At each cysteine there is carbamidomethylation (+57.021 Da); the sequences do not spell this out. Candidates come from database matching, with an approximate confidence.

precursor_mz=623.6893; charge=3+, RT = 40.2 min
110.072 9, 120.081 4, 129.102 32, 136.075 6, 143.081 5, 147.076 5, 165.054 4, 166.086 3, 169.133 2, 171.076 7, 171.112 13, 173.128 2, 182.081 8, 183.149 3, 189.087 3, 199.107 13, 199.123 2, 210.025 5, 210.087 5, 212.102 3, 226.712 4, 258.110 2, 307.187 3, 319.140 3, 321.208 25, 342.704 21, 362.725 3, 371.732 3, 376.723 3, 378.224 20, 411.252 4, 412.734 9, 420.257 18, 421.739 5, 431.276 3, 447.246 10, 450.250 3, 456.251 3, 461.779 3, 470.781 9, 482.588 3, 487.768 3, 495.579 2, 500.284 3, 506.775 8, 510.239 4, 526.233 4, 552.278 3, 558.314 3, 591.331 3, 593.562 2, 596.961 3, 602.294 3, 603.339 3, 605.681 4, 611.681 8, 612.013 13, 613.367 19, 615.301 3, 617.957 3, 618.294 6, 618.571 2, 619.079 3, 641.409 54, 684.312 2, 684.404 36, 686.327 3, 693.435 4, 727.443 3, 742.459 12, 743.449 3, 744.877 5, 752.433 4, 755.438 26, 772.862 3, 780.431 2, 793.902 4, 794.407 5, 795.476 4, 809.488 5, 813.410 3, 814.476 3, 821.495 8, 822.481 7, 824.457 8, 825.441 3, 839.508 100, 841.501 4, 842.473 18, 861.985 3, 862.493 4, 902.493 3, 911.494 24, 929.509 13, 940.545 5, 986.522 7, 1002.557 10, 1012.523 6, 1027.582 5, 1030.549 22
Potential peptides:
1. RIETIAASSTPTPIRKQ, confident, 99%
Mods: none | Chemical formula: C80H141N25O26 | Theoretical neutral mass: 1868.0480 Da | Mass error: -1.0 ppm | Explained intensity: 69% | Backbone bonds with an ion: 11 of 16 | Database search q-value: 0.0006 | Protein match: Arf-GAP with GTPase, ANK repeat and PH domain-containing protein 3 (AGAP3, Q96P47) | Species: Homo sapiens | Precursor neutral mass: 1868.046 Da | Termini: one end was not made by the enzyme | Order not shown by the fragments: R1-T4, P13-I14, R15-K16
Annotation: 143.081 int(AA), 147.076 y1, 171.076 int(ST-18), 171.112 int(TP-28), 189.087 int(ST), 199.107 int(TP), 307.187 b5^2+, 321.208 y5^2+, 342.704 b6^2+, 362.725 y6-18^2+, 371.732 y6^2+, 378.224 b7^2+, 411.252 y7-18^2+, 412.734 b8-18^2+, 420.257 y7^2+, 421.739 b8^2+, 431.276 y3, 456.251 b9-18^2+, 461.779 y8-18^2+, 470.781 y8^2+, 500.284 b4, 506.775 b10-18^2+, 613.367 b5, 641.409 y5, 684.404 b6, 693.435 int(PTPIRK), 727.443 a7, 742.459 y6, 755.438 b7, 814.476 a8, 821.495 y7-18, 822.481 y7-17, 824.457 b8-18, 825.441 b8-17, 839.508 y7, 842.473 b8, 861.985 b16^2+, 862.493 b16^2+ isotope, 911.494 b9-18, 929.509 b9, 940.545 y8, 1002.557 a10, 1027.582 y9, 1030.549 b10

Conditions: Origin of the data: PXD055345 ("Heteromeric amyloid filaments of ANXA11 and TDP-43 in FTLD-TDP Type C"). This sample is of Homo sapiens origin. Digestion was done with chymotrypsin. Fragmentation by HCD; spectra measured on Q Exactive Plus.